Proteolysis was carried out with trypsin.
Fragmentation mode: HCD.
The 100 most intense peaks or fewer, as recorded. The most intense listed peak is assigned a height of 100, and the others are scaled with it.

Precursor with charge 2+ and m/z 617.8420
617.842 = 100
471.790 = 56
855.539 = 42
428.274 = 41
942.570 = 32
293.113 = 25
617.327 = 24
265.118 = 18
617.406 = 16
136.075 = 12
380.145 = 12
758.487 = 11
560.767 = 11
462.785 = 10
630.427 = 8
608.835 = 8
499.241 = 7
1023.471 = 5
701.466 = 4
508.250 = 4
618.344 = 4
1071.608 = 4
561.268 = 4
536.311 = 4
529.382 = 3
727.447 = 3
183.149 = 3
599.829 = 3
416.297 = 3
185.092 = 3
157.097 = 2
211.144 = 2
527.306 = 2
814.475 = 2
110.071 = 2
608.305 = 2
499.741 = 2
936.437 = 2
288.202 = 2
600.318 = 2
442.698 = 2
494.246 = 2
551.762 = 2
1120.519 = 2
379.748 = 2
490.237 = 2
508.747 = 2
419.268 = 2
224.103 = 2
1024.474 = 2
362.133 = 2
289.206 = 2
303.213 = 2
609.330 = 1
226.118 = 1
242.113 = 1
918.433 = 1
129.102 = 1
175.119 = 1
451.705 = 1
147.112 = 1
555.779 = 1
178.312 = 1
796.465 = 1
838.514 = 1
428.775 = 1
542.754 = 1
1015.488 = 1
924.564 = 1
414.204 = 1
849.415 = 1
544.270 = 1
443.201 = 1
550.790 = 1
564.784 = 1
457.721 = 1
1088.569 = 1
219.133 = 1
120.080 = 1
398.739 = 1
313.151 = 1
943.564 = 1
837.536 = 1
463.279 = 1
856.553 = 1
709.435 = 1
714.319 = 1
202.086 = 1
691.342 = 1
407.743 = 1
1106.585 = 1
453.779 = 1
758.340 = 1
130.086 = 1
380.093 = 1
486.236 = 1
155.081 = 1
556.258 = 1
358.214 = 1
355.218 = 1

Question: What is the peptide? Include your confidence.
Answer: YESPGATILRK
Match probability: 0.99

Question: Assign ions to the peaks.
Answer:
147.112	y1
303.213	y2
416.297	y3
529.382	y4
630.427	y5
701.466	y6
758.487	y7
379.748	y7++
855.539	y8
428.274	y8++
942.570	y9
471.790	y9++
1071.608	y10
536.311	y10++
293.113	b2
380.145	b3
1088.569	b10
129.102	y1-H2O
130.086	y1-NH3
837.536	y8-H2O
838.514	y8-NH3
419.268	y8-H2O++
924.564	y9-H2O
462.785	y9-H2O++
463.279	y9-NH3++
527.306	y10-H2O++
362.133	b3-H2O
265.118	a2
608.835	parent-H2O++
617.842	parent++
155.081	int(PG)
157.097	int(SP-CO)
185.092	int(SP)
224.103	int(SPG-H2O)
226.118	int(PGA)
242.113	int(SPG)
313.151	int(SPGA)
136.075	immonium Y
428.775	y8++ isotope
618.344	parent++ isotope

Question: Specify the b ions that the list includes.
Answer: b2, b3 and b10.

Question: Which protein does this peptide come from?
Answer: Argininosuccinate synthase (RHTO0S_04e10814g, A0A061AQK2, Rhodotorula toruloides), residues 297 to 307; it is shared, with other genes numbering 2.